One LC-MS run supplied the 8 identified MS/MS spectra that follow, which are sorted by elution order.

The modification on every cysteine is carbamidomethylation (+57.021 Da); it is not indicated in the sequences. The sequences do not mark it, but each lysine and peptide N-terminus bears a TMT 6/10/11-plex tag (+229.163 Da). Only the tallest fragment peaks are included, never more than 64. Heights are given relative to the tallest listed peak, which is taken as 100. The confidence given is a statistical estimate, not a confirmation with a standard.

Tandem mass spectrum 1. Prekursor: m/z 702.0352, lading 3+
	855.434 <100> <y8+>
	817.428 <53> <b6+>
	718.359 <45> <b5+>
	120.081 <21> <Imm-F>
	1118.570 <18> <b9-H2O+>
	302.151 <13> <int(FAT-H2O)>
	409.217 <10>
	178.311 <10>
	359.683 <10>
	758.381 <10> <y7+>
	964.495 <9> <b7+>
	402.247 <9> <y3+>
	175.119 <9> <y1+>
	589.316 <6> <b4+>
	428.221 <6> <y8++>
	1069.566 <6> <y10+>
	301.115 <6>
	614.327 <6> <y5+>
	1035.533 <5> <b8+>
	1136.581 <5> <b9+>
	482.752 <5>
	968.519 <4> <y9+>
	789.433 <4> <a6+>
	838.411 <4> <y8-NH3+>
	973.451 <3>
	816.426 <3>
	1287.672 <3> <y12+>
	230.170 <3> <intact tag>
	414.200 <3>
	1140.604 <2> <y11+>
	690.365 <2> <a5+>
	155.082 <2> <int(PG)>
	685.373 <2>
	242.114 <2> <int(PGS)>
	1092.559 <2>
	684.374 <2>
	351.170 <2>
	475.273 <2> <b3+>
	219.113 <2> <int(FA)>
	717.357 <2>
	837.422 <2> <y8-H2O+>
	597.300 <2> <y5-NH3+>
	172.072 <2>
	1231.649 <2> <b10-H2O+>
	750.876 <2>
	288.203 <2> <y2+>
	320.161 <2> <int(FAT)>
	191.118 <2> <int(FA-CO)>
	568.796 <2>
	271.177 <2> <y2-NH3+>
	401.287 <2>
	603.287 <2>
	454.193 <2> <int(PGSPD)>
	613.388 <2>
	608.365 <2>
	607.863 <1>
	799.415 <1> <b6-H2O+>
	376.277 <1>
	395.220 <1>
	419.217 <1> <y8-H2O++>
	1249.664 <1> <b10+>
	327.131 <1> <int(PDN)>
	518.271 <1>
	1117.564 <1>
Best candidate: SGTNEVFATLPGSPDNIR
Conf.: 99%
Chemical formula: C88[13C]4H147N24[15N]O31

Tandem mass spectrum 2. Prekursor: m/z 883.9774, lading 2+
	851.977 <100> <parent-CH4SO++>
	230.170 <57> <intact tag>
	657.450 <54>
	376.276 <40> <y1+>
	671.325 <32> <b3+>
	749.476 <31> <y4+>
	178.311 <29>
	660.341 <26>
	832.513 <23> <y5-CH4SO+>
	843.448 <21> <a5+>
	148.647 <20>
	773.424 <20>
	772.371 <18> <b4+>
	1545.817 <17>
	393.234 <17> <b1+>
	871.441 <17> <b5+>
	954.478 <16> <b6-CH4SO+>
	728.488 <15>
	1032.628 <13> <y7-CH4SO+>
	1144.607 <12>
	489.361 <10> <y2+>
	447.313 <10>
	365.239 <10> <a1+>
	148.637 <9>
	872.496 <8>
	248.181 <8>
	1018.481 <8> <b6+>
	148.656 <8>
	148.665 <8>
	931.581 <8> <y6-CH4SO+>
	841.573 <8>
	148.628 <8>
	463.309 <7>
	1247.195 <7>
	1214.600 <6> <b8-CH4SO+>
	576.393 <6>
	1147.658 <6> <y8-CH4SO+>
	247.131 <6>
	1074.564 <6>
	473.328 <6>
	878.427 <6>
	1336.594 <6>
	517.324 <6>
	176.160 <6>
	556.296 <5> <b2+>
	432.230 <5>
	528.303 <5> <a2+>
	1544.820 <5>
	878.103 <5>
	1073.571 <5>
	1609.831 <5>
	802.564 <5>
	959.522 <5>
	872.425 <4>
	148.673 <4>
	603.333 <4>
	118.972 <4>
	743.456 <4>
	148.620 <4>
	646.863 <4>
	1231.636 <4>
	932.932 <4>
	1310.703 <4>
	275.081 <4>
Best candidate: YYDTVM(+15.99)PYLK
Conf.: 99%
Chemical formula: C78[13C]8H129N13[15N]2O22S

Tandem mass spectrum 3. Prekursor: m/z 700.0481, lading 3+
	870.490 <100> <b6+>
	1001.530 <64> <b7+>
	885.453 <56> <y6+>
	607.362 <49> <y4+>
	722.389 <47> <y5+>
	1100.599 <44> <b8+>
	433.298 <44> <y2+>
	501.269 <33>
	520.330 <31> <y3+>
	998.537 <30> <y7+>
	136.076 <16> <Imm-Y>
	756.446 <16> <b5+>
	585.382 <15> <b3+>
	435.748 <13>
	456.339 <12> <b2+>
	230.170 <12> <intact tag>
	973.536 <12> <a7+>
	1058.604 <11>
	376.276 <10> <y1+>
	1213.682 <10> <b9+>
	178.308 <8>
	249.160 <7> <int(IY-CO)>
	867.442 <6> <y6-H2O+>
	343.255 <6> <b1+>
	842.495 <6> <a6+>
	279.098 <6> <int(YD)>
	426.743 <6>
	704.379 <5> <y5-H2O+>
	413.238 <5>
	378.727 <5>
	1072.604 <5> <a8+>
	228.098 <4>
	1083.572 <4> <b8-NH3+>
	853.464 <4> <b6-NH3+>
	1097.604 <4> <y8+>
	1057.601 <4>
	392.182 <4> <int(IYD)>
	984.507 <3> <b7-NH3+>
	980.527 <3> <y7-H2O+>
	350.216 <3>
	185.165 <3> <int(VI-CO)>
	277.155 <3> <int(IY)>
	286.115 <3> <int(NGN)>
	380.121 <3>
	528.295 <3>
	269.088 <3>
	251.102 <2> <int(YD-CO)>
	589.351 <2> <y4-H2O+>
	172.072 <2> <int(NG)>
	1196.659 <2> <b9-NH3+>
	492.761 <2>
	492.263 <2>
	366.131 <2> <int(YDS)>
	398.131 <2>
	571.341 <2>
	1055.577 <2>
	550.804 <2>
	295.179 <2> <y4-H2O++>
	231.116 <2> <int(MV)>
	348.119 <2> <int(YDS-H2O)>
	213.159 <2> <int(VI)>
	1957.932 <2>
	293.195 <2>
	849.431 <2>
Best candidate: ILENGNMVIYDSSGK
Conf.: 99%
Chemical formula: C86[13C]8H154N20[15N]2O29S
Protein: EP1-like glycoprotein 3 (At1g78850, Q9ZVA4)

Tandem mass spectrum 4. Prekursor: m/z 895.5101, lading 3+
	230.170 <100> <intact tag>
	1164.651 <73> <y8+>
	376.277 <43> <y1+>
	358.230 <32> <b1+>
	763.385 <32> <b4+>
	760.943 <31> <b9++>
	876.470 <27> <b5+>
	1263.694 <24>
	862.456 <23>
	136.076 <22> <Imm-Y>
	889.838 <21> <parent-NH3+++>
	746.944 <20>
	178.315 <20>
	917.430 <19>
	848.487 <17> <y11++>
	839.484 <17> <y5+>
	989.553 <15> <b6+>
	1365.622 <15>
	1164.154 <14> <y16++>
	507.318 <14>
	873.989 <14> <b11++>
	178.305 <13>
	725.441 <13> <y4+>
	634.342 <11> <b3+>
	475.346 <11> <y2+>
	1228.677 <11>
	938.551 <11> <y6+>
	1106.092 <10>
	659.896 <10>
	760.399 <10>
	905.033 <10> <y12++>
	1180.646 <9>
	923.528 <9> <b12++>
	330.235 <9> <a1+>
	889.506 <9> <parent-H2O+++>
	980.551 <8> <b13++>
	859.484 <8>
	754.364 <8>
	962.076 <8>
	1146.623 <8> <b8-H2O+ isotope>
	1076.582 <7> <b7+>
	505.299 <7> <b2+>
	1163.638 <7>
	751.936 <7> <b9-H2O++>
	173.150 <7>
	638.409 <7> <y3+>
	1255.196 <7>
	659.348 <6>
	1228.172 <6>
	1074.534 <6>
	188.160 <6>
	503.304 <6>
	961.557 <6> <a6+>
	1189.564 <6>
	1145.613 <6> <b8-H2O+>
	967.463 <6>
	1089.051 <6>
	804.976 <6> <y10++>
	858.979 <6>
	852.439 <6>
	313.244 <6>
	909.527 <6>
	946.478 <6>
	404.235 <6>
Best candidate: QFEEILSSKPEVNSYVK
Conf.: 99%
Chemical formula: C114[13C]12H201N24[15N]3O36
Probable co-eluting peptide: SSVLMDVKPWDDETDMK (3+), giving b2+ (404.235), b3+ (503.304), y2+ (507.318), y5+ (852.439), b6+ (862.456), y6+ (967.463), y9+ (1365.622)

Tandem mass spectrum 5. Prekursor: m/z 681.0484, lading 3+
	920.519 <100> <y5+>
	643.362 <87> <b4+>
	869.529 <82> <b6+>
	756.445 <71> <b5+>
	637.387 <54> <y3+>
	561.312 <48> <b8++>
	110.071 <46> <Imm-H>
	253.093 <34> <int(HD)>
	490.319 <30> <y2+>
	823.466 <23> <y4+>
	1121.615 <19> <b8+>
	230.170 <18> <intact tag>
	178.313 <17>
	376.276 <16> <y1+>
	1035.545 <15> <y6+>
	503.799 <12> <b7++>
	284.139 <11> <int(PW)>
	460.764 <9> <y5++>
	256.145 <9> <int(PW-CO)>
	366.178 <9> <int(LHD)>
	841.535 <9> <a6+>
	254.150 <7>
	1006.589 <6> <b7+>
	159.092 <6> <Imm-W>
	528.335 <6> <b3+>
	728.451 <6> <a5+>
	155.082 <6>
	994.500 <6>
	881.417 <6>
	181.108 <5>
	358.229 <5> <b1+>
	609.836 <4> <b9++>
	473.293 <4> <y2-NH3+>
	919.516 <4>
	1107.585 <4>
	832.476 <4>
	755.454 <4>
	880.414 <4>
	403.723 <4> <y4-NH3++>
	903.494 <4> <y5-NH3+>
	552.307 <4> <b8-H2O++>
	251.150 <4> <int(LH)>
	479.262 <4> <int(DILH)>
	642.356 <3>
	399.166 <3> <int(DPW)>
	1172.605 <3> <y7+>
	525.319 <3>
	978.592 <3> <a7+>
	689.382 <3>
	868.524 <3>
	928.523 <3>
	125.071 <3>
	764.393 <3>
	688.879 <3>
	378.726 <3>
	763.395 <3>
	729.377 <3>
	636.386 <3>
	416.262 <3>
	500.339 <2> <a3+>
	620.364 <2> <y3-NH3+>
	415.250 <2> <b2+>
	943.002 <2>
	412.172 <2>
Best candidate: QGLDILHDPWFNK
Conf.: 99%
Chemical formula: C90[13C]8H147N21[15N]2O24
Protein: NAD-dependent malic enzyme 1, mitochondrial (NAD-ME1, Q9SIU0)

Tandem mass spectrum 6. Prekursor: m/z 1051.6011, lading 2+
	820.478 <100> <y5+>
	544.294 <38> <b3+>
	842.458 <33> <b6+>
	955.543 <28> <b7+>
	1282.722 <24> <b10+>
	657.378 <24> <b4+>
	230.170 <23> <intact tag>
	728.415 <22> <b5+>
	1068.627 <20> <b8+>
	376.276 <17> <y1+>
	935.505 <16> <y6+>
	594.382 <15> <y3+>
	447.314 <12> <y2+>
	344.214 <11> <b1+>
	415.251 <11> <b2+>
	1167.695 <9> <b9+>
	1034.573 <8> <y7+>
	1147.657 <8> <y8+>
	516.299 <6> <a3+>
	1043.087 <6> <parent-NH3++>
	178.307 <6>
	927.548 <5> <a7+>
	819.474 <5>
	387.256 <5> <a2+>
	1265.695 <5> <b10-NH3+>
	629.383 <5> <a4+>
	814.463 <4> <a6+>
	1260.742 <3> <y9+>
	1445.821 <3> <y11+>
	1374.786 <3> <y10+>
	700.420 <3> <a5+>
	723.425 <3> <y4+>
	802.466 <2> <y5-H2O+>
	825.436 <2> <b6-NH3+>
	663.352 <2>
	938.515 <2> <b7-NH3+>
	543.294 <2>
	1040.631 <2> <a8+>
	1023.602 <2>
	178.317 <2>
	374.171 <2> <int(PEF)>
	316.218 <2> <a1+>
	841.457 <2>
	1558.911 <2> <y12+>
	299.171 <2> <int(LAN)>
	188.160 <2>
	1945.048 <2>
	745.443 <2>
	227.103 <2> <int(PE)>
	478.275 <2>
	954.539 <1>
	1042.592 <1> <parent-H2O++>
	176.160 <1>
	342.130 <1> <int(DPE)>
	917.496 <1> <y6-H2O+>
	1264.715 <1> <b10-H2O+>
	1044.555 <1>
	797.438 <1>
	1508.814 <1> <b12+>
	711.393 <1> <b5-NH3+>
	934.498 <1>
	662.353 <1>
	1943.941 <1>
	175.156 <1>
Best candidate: NAELANLLVDPEFAK
Conf.: 99%
Chemical formula: C90[13C]8H158N20[15N]2O28
Protein: 6-phosphogluconate dehydrogenase, decarboxylating 2 (PGD2, Q9FWA3)

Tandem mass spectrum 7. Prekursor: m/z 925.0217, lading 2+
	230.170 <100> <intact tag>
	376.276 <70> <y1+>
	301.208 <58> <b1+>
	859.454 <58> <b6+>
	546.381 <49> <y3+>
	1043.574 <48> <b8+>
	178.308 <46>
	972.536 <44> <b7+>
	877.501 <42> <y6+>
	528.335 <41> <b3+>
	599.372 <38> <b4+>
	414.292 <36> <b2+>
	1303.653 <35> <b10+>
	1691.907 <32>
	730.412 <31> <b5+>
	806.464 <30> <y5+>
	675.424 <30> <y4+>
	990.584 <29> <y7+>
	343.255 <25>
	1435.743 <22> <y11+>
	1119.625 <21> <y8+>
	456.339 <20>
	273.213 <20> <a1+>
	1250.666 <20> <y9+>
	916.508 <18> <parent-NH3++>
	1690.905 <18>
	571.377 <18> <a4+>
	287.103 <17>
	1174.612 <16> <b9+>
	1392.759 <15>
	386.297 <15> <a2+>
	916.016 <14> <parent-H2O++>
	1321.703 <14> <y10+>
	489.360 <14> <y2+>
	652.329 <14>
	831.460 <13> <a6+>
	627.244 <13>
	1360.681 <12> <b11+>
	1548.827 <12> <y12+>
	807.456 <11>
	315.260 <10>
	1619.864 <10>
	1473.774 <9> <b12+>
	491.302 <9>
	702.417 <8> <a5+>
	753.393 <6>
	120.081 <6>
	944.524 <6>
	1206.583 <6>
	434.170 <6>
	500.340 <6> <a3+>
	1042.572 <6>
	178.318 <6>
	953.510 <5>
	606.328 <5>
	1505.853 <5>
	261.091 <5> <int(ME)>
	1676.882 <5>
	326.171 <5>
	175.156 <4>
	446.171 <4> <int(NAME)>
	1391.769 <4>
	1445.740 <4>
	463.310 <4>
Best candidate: AINAMELAMEGLK
Conf.: 99%
Chemical formula: C75[13C]8H143N17[15N]2O23S2

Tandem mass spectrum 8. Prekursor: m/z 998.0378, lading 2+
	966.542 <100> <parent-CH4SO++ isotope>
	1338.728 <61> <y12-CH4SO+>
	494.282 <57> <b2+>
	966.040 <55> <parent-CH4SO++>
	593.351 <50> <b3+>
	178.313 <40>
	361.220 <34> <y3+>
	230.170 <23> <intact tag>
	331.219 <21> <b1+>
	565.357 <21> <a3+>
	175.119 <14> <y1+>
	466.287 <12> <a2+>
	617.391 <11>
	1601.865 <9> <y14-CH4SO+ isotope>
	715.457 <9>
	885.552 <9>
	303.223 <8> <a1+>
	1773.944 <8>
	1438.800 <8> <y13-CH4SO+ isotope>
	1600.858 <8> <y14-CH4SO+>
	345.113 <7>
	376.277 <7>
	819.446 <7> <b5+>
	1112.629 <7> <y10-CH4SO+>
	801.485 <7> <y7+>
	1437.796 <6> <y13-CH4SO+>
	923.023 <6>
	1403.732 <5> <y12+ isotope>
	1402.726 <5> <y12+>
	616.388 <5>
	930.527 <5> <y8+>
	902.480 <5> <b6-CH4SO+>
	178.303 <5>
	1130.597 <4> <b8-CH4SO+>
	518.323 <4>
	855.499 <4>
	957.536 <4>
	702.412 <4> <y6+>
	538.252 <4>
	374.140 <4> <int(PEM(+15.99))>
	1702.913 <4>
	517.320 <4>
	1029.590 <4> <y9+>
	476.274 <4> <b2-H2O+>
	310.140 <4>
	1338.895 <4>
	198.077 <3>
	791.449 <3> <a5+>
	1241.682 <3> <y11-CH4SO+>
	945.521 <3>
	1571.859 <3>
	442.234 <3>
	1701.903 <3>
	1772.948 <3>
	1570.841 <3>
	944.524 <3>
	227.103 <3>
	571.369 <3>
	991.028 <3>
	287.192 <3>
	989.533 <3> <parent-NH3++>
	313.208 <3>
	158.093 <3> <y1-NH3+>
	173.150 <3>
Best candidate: TYVPEM(+15.99)VEVLIDSVR
Conf.: 99%
Chemical formula: C86[13C]4H148N19[15N]O28S

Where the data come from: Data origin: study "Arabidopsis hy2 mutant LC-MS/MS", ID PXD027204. Sample species: Arabidopsis thaliana. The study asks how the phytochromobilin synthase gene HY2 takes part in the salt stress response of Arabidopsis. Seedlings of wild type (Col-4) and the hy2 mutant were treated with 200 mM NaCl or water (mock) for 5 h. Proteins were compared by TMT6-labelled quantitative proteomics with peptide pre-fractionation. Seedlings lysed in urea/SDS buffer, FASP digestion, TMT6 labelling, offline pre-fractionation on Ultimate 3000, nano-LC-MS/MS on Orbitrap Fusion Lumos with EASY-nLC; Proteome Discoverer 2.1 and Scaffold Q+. Experimental condition: strain: Col-4; material: seedlings; genotype: wild type; medium: half-strength Murashige and Skoog, 1% sucrose, agar; fraction: 5. The digestion used trypsin. Instrument: Orbitrap Fusion Lumos (fragmentation by HCD).